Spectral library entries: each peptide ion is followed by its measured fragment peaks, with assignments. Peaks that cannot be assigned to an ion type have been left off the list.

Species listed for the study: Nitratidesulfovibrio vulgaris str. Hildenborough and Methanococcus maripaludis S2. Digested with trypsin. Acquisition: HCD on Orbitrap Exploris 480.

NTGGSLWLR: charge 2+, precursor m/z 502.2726
788.446; 100 y7
731.422; 26 y6
474.286; 24 y3
188.104; 24 a2
216.099; 16 b2
175.120; 16 y1
674.404; 14 y5
587.371; 14 y4
ID confidence: secure, 99%

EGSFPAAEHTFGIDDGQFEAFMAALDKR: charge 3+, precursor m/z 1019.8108
120.081; 100 imm. F
951.513; 88 y8
1022.552; 87 y9
303.215; 86 y2
804.444; 84 y7
673.406; 75 y6
1151.596; 67 y10
1298.657; 47 y11
274.104; 41 b3
602.363; 37 y5
256.094; 37 b3-H2O
175.120; 35 y1
1135.552; 30 y20²⁺ 13C
403.162; 28 b4-H2O
393.180; 25 a4
649.832; 22 y11²⁺
1310.626; 22 y24-NH3²⁺
1344.636; 19 b13
942.456; 18 y17²⁺
742.375; 18 y13²⁺
1135.045; 16 y20²⁺
531.326; 16 y4
511.776; 15 y9²⁺
418.244; 15 y3
101.071; 14 imm. Q
104.053; 14 imm. M
421.173; 14 b4
1190.566; 13 y21-H2O²⁺
ID confidence: secure, 99%